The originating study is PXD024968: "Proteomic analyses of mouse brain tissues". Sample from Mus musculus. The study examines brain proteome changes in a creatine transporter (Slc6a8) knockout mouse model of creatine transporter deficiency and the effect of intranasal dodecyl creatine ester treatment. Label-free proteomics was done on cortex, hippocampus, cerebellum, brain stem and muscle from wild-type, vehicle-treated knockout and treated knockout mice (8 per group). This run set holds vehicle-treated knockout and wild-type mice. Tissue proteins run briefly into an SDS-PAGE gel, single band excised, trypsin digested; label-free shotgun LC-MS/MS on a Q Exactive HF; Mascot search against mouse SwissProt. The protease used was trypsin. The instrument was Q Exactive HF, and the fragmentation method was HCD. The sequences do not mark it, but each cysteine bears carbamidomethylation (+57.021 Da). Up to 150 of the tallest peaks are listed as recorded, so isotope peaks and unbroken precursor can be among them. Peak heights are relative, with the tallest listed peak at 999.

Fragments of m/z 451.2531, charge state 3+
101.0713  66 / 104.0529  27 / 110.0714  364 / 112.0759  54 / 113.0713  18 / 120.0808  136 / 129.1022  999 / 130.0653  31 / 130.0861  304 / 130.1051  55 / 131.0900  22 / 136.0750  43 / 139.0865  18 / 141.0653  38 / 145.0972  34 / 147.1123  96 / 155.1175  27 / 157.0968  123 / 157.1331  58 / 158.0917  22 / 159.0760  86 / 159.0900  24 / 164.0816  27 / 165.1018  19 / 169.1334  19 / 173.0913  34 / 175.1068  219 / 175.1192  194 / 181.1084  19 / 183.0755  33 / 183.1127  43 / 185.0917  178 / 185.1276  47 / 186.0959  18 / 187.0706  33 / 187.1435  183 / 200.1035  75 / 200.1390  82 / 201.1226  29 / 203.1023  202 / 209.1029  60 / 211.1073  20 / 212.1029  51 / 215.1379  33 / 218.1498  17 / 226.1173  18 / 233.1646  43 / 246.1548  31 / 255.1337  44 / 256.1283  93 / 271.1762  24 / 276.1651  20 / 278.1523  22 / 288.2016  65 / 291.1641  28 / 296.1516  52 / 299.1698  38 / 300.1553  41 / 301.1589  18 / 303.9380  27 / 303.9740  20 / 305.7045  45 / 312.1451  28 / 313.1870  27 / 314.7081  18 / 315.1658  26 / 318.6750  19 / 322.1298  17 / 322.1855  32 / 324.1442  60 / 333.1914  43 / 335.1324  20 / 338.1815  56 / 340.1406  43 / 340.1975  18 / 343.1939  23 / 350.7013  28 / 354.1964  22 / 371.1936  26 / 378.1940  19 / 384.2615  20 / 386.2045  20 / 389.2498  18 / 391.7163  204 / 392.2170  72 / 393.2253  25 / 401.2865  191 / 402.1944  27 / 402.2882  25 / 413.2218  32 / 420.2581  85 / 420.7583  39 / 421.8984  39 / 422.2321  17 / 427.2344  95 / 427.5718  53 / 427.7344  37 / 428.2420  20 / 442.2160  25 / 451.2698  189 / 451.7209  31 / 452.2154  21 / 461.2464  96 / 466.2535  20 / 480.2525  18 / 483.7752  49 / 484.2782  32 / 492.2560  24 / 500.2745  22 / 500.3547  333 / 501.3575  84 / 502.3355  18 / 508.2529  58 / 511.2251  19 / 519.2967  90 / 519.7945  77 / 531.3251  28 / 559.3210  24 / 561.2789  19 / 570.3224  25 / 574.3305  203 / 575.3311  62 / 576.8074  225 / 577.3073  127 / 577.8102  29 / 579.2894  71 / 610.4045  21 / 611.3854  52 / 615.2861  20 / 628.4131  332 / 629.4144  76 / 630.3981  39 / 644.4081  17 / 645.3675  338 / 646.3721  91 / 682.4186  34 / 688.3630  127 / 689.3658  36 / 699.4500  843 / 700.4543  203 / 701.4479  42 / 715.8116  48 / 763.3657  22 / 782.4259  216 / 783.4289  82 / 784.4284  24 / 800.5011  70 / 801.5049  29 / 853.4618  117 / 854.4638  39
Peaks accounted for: 110.0714 imm H | 645.3675 y6 | 576.8074 y11^2 | 782.4259 y7 | 391.7163 y7^2 | 574.3305 y5 | 175.1192 y1 | 185.0917 b4-NH3^2 | 577.3073 y11^2 isotope | 853.4618 y8 | 461.2464 y4 | 427.2344 y8^2 | 646.3721 y6 isotope | 519.2967 y10^2 | 200.1390 b2 | 783.4289 y7 isotope | 519.7945 y10^2 isotope | 392.2170 y7^2 isotope | 101.0713 imm Q | 575.3311 y5 isotope | 427.5718 y12^3 | 483.7752 y9^2 | 183.1127 b2-NH3 | 333.1914 y3 | 300.1553 N[Deamidated]AL internal | 854.4638 y8 isotope | 427.7344 y8^2 isotope | 484.2782 y9^2 isotope | 322.1855 LAH internal | 246.1548 y2 | 577.8102 y11^2 2nd isotope | 313.1870 ALQ internal | 315.1658 b3 | 371.1936 N[Deamidated]ALA internal | 393.2253 ALAH internal | 570.3224 b6 | 784.4284 y7 2nd isotope | 354.1964 b7^2 | 158.0917 y1-NH3 | 386.2045 b4 | 301.1589 N[Deamidated]AL internal isotope
ID: AKN[Deamidated]ALAHALQSAR [high]
Chemical formula: C57H98N20O18 | Monoisotopic mass: 1350.7368 Da | Precursor error: +0.5 ppm | Explained intensity: 32% | Backbone bonds with an ion: 12 of 12 | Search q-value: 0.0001 | Neutral mass: 1350.737 Da